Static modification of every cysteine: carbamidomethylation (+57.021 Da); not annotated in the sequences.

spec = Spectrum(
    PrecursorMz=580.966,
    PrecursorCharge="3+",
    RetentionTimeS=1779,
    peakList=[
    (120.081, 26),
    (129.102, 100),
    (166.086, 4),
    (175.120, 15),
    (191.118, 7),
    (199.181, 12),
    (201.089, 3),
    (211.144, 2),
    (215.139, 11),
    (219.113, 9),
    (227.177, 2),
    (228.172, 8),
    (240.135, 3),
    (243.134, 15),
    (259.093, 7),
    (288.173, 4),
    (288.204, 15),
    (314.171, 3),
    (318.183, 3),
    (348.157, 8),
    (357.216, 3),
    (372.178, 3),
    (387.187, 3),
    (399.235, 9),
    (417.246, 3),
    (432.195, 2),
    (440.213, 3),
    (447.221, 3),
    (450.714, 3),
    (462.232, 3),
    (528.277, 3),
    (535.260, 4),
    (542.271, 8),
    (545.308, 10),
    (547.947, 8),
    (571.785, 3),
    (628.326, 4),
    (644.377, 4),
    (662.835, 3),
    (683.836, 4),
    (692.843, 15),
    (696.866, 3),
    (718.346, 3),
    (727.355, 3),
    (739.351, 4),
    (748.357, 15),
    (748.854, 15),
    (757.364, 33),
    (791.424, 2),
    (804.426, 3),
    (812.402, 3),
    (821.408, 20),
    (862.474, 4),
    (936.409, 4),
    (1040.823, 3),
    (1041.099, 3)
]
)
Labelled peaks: 757.364 y12^2+, 120.081 Imm-F, 821.408 y13^2+, 692.843 y11^2+, 748.854 y12-NH3^2+, 243.134 internal EI, 175.120 y1, 748.357 y12-H2O^2+, 288.204 y2, 199.181 internal II-CO, 215.139 internal EI-CO, 545.308 y4, 219.113 internal AF, 399.235 y3-H2O, 228.172 b2, 547.947 y13^3+, 259.093 internal EE, 191.118 internal AF-CO, 683.836 y11-H2O^2+, 644.377 y5, 862.474 y7, 628.326 y10^2+, 417.246 y3, 528.277 y4-NH3, 440.213 b7^2+, 314.171 y5-NH3^2+, 727.355 b12^2+, 662.835 b11^2+, 372.178 internal EEI, 462.232 y11^3+, 812.402 y13-H2O^2+, 718.346 b12-H2O^2+, 357.216 b3, 387.187 internal KEE, 318.183 internal AFV, 571.785 y9^2+, 211.144 b2-NH3, 227.177 internal II
Call: VKEEIIEAFVQELR, carrying a calcium ion in place of two protons (+37.947 Da) at an undetermined site, probability 90%
Protein match: Vasodilator-stimulated phosphoprotein (VASP, P50552)
Species: Homo sapiens
Observed mass: 1739.876 Da

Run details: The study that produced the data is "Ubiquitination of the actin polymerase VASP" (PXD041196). Sample species: Homo sapiens. Sample conditions: strain: HEK293; material: immunoprecipitated Myc-VASP gel band; genotype: overexpression of Myc-tagged human VASP; treatment: MG-132; dose: 10 µM; time: 1 h; extract: Myc immunoprecipitation. Proteins were subjected to digestion with trypsin. Data were collected with HCD fragmentation on Q Exactive HF.